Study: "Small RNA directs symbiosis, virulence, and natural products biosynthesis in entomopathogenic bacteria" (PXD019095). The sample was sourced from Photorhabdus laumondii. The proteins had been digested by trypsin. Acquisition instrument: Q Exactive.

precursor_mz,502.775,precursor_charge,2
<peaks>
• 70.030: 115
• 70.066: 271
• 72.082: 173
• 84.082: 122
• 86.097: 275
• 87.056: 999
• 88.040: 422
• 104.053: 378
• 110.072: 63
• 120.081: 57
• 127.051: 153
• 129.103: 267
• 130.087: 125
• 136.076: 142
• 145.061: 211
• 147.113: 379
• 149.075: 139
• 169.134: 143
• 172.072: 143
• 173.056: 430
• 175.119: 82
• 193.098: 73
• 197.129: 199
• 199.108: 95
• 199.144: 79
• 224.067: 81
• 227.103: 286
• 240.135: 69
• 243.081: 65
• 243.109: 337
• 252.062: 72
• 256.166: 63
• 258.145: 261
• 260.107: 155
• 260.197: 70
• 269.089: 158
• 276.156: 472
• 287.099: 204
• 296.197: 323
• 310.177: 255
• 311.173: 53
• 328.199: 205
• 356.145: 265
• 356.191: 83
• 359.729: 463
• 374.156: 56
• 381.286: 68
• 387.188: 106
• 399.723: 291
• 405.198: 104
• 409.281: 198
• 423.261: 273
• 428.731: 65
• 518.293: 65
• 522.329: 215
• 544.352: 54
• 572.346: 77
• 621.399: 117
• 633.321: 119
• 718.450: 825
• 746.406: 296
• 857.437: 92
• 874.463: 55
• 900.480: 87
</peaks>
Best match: DGNPVVLYK
Certainty: confident
Elemental formula: C46H73N11O14
Theoretical neutral mass: 1003.5338 Da
Protein: Protein translocase subunit SecD (secD, A0A6L9JLN6)
Labelled peaks: imm(P) (70.066) | imm(V) (72.082) | imm(K-NH3) (84.082) | imm(L/I) (86.097) | imm(N) (87.056) | a1 (88.040) | y1-H2O (129.103) | y1-NH3 (130.087) | imm(Y) (136.076) | a2 (145.061) | y1 (147.113) | b2 (173.056) | b3-H2O (269.089) | b3 (287.099) | internal PVV (296.197) | y2 (310.177) | internal NPV (311.173) | y6^2+ (359.729) | internal PVVL (409.281) | y3 (423.261) | y4 (522.329) | internal PVVLY (572.346) | y5 (621.399) | y6 (718.450)
Likely also present: MQLDETLR (2+, m/z 503.26): y1 (175.119) | b2 (260.107) | y4 (518.293) | y5 (633.321) | y6 (746.406) | y7 (874.463)